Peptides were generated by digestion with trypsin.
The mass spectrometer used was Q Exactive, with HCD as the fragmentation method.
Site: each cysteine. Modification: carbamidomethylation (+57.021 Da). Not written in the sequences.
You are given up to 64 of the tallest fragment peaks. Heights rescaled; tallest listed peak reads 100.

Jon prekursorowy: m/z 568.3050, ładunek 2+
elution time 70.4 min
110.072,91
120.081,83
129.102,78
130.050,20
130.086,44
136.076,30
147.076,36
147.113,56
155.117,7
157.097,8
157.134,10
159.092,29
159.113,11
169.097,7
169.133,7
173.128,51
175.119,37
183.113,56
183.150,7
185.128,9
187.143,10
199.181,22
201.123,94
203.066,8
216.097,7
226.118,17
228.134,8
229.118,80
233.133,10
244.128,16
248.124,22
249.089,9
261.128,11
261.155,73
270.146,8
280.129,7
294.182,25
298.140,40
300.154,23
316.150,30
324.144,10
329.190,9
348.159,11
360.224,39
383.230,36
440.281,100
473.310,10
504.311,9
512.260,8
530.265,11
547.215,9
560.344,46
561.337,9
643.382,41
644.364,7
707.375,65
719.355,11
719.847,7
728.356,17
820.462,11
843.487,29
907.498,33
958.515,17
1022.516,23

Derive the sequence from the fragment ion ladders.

The 2+ precursor ion, m/z 568.3050, has neutral mass 1134.595 Da.

y-ion series, C-terminus onward, starting at 19.018 (water plus a proton):
y1 147.113: +128.095 = K
y2 261.155: +114.042 = N
y3 360.224: +99.069 = V
y4 473.310: +113.086 = L/I
y5 560.344: +87.034 = S
y6 707.375: +147.031 = M(+15.99)
y7 820.462: +113.087 = L/I
y8 907.498: +87.036 = S
y9 1022.516: +115.018 = a gap consistent with D
MH+ minus the last y ion: 113.09 = L/I

b ions in order from the N-terminus, measured from a proton (1.007):
b2 229.118: +228.111 = a gap consistent with D + L/I, or E + V, or M + P
b3 316.150: +87.032 = S

Reading, N- to C-terminus: L[115.018 Da]SLM[Oxidation]SLVNK (unresolved stretches are given as masses). L = Leu or Ile.

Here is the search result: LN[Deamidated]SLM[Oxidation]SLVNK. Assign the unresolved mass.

115.018 Da is N[Deamidated], whose residues add up to 115.027.
Its calculated mass is 1134.595 Da, and the precursor gives 1134.595.

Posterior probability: 0.99
Fragment ions: 129.102 = y1-H2O, 130.086 = y1-NH3, 147.113 = y1, 201.123 = a2, 229.118 = b2, 244.128 = y2-NH3, 261.155 = y2, 298.140 = b3-H2O, 316.150 = b3, 348.159 = int(SLM[Oxidation]), 360.224 = y3, 473.310 = y4, 560.344 = y5, 643.382 = y6-CH4SO, 707.375 = y6, 820.462 = y7, 843.487 = y8-CH4SO, 907.498 = y8, 958.515 = y9-CH4SO, 1022.516 = y9